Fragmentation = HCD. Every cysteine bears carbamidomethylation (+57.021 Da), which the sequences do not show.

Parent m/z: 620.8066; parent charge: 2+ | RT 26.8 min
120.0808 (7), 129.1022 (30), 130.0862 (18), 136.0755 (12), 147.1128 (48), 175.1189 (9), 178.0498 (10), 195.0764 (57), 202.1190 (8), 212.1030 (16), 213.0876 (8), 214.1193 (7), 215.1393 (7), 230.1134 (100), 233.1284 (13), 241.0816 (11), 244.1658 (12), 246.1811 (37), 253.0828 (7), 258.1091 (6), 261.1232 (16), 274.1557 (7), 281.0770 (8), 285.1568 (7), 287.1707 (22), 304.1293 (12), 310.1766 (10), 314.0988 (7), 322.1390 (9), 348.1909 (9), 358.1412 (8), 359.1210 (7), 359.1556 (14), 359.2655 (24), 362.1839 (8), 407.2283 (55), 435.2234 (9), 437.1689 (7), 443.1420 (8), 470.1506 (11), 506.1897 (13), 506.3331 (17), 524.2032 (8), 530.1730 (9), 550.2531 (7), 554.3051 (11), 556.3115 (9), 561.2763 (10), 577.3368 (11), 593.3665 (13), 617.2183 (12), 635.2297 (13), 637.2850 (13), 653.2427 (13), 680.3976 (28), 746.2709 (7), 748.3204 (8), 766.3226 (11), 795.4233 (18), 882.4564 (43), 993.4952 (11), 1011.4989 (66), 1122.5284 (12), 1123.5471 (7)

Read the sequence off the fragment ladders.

Precursor m/z 620.8066 at 2+ works out to 1239.599 Da neutral mass.

The y series is read from the C-terminus and starts from water plus a proton (19.018):
y1 147.1128: +128.0950 = K
y2 246.1811: +99.0683 = V
y3 359.2655: +113.0844 = L/I
y4 506.3331: +147.0676 = F
y5 593.3665: +87.0334 = S
y6 680.3976: +87.0311 = S
y7 795.4233: +115.0257 = D
y8 882.4564: +87.0331 = S
y9 1011.4989: +129.0425 = E
Interval from the last y ion to the full peptide (MH+): 229.11 = tentatively Q + T, order unknown

For the b series, read from the N-terminus and start from a proton (1.007):
b2 230.1134: +229.1061 = tentatively Q + T, order unknown
b3 359.1556: +129.0422 = E

The steps fix (229.1061 Da)ESDSSFLVK, where a mass stands for residues that they leave open. L = Leu or Ile.

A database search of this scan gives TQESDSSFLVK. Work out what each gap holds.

Gap 229.1061 -> TQ (229.106)
The whole peptide comes to 1239.598 Da, against 1239.599 measured.

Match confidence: secure
Peak annotations:
  120.08 imm(F)
  129.10 y(1)-H2O
  130.09 y(1)-NH3
  147.11 y(1)
  202.12 a(2)
  212.10 b(2)-H2O
  213.09 b(2)-NH3
  230.11 b(2)
  246.18 y(2)
  258.11 internal QE
  304.13 internal SSF-H2O
  322.14 internal SSF
  348.19 internal SFL
  359.16 b(3)
  359.27 y(3)
  435.22 internal SSFL
  437.17 internal DSSF
  506.33 y(4)
  561.28 y(10)-H2O^2
  593.37 y(5)
  680.40 y(6)
  795.42 y(7)
  882.46 y(8)
  993.50 y(9)-H2O
  1011.50 y(9)
  1122.53 y(10)-NH3